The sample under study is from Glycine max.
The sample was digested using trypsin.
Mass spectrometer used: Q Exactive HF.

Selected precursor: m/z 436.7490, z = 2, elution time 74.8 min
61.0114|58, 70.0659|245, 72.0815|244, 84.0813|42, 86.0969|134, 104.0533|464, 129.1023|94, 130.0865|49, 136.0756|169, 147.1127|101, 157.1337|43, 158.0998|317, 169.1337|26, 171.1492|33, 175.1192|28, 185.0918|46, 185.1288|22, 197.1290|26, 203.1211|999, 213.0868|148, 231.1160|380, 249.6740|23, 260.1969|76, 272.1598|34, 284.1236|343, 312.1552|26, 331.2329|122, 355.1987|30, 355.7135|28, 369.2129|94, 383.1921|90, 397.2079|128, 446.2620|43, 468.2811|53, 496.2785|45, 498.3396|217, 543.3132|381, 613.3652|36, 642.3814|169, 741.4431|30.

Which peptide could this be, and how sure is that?
MVVPDALK (prob. 90%); or MVVPDAIK (prob. 10%)
These differ only by I and L, which have the same mass.

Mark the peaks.
147.1127 y1+, 260.1969 y2+, 331.2329 y3+, 446.2620 y4+, 543.3132 y5+, 272.1598 y5++, 642.3814 y6+, 741.4431 y7+, 231.1160 b2+, 129.1023 y1-H2O+, 130.0865 y1-NH3+, 203.1211 a2+, 157.1337 int(AL-CO), 169.1337 int(VP-CO), 185.0918 int(PD-CO), 185.1288 int(AL), 197.1290 int(VP), 213.0868 int(PD), 284.1236 int(PDA), 312.1552 int(VPD), 383.1921 int(VPDA), 397.2079 int(PDAL), 70.0659 imm(P), 72.0815 imm(V), 84.0813 imm(K-NH3), 86.0969 imm(L/I), 104.0533 imm(M)

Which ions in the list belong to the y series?
y1, y2, y3, y4, y5, y6 and y7.

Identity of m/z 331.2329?
The identity of the m/z 331.2329 peak is y3+: the last 3 residues (ALK), charge 1+.